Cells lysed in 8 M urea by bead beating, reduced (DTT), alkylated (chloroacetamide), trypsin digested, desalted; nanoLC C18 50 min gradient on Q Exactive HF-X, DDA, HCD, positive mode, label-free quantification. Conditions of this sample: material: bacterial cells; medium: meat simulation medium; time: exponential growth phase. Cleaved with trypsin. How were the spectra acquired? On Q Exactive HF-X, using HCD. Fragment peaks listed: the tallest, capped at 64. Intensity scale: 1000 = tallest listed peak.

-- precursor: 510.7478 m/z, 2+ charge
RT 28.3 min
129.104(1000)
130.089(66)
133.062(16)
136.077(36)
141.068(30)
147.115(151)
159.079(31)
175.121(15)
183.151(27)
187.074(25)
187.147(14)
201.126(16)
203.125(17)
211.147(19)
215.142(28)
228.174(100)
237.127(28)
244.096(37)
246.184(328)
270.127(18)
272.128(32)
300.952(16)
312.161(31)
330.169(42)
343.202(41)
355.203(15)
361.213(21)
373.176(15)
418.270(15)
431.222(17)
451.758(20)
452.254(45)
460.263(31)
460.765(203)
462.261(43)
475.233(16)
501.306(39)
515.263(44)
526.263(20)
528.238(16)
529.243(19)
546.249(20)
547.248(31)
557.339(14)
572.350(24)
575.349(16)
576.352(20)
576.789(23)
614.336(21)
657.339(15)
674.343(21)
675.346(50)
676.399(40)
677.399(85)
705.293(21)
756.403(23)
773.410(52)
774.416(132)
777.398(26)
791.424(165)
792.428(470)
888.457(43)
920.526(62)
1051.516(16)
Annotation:
mz,ion
136.077,imm. Y
175.121,y1
244.096,b2
515.263,y5
614.336,y6
777.398,y7
Likeliest peptide: DQYVGPEGR (confidence 0.45)
Neutral mass: 1019.481 Da